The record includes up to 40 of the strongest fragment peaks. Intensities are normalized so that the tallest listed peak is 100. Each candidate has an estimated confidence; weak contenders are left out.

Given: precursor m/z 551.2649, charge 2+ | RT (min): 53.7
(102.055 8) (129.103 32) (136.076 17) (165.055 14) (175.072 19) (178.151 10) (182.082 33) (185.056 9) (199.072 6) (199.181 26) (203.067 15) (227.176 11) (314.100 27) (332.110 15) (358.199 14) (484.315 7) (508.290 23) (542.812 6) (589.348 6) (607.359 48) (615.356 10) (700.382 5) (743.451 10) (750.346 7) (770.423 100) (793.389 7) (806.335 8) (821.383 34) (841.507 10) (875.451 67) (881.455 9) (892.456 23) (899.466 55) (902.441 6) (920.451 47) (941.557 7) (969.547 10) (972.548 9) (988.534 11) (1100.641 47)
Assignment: DSEYVRAVY, 99%
Chemical formula: C49H72N12O17
Calculated mass: 1100.5138 Da
Matched intensity: 61%
Protein: Cytochrome P450 4V2 (CYP4V2, Q6ZWL3)
Organism: Homo sapiens
Neutral mass: 1100.515 Da
Peaks accounted for: 102.055 immonium E, 136.076 immonium Y, 175.072 a2, 182.082 y1, 185.056 b2-H2O, 203.067 b2, 314.100 b3-H2O, 332.110 b3, 508.290 y4, 607.359 y5, 750.346 b6, 770.423 y6, 793.389 a7, 821.383 b7, 881.455 y7-H2O, 892.456 a8, 899.466 y7, 902.441 b8-H2O, 920.451 b8
Another precursor seems to contribute: KMLEKLPEL, charge 2, m/z 550.82; its peaks: 358.199 y3, 743.451 b6, 841.507 y7, 969.547 b8, 972.548 y8

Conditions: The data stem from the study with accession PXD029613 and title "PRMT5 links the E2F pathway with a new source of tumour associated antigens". Source species: Homo sapiens. These are peptides measured without any protease digest. Instrument of acquisition: Orbitrap Fusion Lumos.